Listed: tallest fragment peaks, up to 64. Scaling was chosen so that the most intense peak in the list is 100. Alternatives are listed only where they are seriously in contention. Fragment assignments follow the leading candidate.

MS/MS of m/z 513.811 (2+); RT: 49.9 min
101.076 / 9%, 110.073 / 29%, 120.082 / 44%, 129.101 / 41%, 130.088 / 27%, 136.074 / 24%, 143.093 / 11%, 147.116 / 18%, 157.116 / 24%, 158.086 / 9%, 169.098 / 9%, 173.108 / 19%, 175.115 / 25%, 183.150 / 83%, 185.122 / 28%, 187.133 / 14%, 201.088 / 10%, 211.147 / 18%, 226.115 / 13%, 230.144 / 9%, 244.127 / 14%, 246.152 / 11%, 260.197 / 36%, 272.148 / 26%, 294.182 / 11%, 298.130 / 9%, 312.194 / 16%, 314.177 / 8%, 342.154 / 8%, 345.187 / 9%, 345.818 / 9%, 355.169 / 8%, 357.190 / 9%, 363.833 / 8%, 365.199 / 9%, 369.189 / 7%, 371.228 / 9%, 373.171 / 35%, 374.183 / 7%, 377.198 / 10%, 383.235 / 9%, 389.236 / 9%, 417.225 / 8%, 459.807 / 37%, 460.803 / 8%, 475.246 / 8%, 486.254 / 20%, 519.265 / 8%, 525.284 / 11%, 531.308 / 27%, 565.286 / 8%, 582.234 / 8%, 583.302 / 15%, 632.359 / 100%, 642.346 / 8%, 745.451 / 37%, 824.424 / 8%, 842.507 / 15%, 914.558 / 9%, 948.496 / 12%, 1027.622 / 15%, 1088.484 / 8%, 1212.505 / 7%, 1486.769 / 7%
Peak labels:
129.101 → y1-H2O
130.088 → y1-NH3
244.127 → internal TAA
260.197 → y2
294.182 → internal PIT-H2O
312.194 → internal PIT
371.228 → y3-H2O
373.171 → internal TAAE
389.236 → y3
531.308 → y5
632.359 → y6
745.451 → y7
842.507 → y8
Proposed peptide: LAPITAAELK (confidence 99%)
Formula: C47H83N11O14
Share of listed intensity explained: 34%
Bonds covered: 6 of 9
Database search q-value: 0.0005
Species: Corynebacterium glutamicum

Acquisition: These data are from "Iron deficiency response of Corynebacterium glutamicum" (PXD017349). The sample was taken from Corynebacterium glutamicum ATCC 13032. Experimental condition: strain: ATCC 13032; genotype: wild type; material: cells; medium: glucose minimal medium; time: late exponential phase; treatment: regular iron; dose: 36 µM iron. The proteins underwent trypsin digestion. Recorded on TripleTOF 6600.